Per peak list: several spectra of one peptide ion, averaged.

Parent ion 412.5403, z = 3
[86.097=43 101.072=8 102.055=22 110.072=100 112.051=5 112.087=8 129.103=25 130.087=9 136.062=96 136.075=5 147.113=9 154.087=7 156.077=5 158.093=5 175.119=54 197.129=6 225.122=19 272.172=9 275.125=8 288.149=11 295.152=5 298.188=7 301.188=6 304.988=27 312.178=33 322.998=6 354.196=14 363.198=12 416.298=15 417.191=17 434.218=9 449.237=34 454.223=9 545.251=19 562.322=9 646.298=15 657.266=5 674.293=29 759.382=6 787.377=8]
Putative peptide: RMEQELHHR
Confidence: 99%
Other candidates: none
Mods: none | Formula: C50H82N20O15S | Theoretical neutral mass: 1234.5989 Da | Explained intensity: 62% | Cleavages seen: 7 of 8 | Protein match: Chaperone protein ClpB (clpB, P63284) | Organism: Escherichia coli | Order not shown by the fragments: R1-M2
Peak assignments:
[86.097=43(imm. L/I) 101.072=8(imm. Q) 102.055=22(imm. E) 110.072=100(imm. H) 112.051=5(?) 112.087=8(imm. R-NH3) 129.103=25(?) 130.087=9(?) 136.062=96(?) 136.075=5(?) 147.113=9(?) 154.087=7(?) 156.077=5(?) 158.093=5(y1-NH3) 175.119=54(y1) 197.129=6(?) 225.122=19(y3^2) 272.172=9(?) 275.125=8(internal-HH) 288.149=11(b2) 295.152=5(y2-NH3) 298.188=7(?) 301.188=6(?) 304.988=27(?) 312.178=33(y2) 322.998=6(?) 354.196=14(?) 363.198=12(?) 416.298=15(?) 417.191=17(b3) 434.218=9(?) 449.237=34(y3) 454.223=9(?) 545.251=19(b4) 562.322=9(y4) 646.298=15(a5) 657.266=5(b5-NH3) 674.293=29(b5) 759.382=6(a6) 787.377=8(b6)]

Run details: The sample derives from Escherichia coli. Fragmentation was done with HCD.